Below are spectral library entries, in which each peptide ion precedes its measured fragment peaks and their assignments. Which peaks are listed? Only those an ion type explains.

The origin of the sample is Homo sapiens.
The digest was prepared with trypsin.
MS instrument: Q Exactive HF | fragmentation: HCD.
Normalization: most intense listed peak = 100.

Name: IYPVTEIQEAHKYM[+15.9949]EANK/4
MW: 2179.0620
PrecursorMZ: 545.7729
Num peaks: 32
169.1331 95 int. PV-CO
197.1279 35 int. PV
201.1224 6 int. VT
203.1022 14 int. TE-CO
231.0973 21 int. TE
242.1483 5 int. IQ
249.1589 100 a2
258.1075 5 int. QE
261.1545 14 y2
277.1535 19 b2
298.1759 12 int. PVT
332.1908 7 y3
427.2163 20 int. PVTE
518.7471 12 y8^2
540.3018 5 int. PVTEI
554.2683 6 y9^2
618.7800 4 y10^2
635.3110 14 y16^3
673.8134 4 y11-H2O^2
674.3026 19 y11-NH3^2
682.8159 6 y11^2
739.3565 14 y12^2
739.8586 19 y12^2 13C
771.3376 11 y6
803.8787 13 y13^2
804.3804 16 y13^2 13C
822.3992 29 y14-CH4SO^2
845.8967 13 y14-NH3^2
854.4036 66 y14^2
899.4274 14 y7
903.9374 12 y15^2
1107.5193 4 y9
Match probability: 99%

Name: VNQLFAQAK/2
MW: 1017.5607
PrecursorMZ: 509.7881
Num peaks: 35
72.0814 100 immonium V
84.0451 19 immonium Q-NH3
84.0813 19 immonium K-NH3
86.0970 37 immonium L/I
87.0557 10 immonium N
101.0713 38 immonium Q
120.0811 39 immonium F
129.1024 19 y1-H2O
130.0865 6 y1-NH3
147.1128 13 y1
186.1243 9 a2
197.0920 19 b2-NH3
200.1034 6 int. AQ
214.1187 32 b2
214.1551 6 int. QL-CO
218.1492 20 y2
242.1502 3 int. QL
243.1085 23 int. NQ
261.1604 3 int. LF
325.1490 14 b3-NH3
328.1990 7 y3-H2O
329.1819 11 y3-NH3
342.1764 19 b3
346.2079 12 y3
347.1725 10 int. FAQ
356.1934 9 int. NQL
417.2459 40 y4
418.2051 3 int. FAQA
460.2561 3 y8^2
564.3143 64 y5
677.3981 36 y6
788.4358 14 y7-NH3
805.4603 16 y7
902.4787 3 y8-NH3
919.4974 13 y8
Match probability: 99%

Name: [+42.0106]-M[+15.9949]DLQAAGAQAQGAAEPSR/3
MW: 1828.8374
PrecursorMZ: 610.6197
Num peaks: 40
129.0660 9 int. AG
162.0581 7 a1
172.1077 3 int. QA-CO
175.1190 7 y1
190.0531 88 b1
200.1029 27 int. QA
201.1232 17 int. DL-CO
229.1181 9 int. DL
242.1493 3 int. LQ
257.1245 8 int. GAQ
271.1394 7 y5-H2O^2
305.0795 83 b2
328.1610 14 int. QAQ
342.1774 12 y3-NH3
357.1742 13 int. DLQ
359.2035 54 y3
390.1695 16 a3
399.1967 20 y8-H2O^2
418.1636 31 b3
428.2137 8 int. DLQA
470.2361 3 y4-H2O
488.2450 17 y4
498.7459 3 y10-H2O^2
546.2227 7 b4
553.2599 3 b5-CH4SO
559.2834 36 y5
617.2590 21 b5
630.3185 17 y6
687.3412 100 y7
697.8392 10 y15-H2O^2
745.3179 6 b7
798.3721 15 y8-NH3
815.3995 40 y8
886.4352 39 y9
997.4741 6 y10-NH3
1014.4952 16 y10
1085.5328 6 y11
1142.5552 16 y12
1213.5986 11 y13
1284.6276 6 y14
Match probability: 99%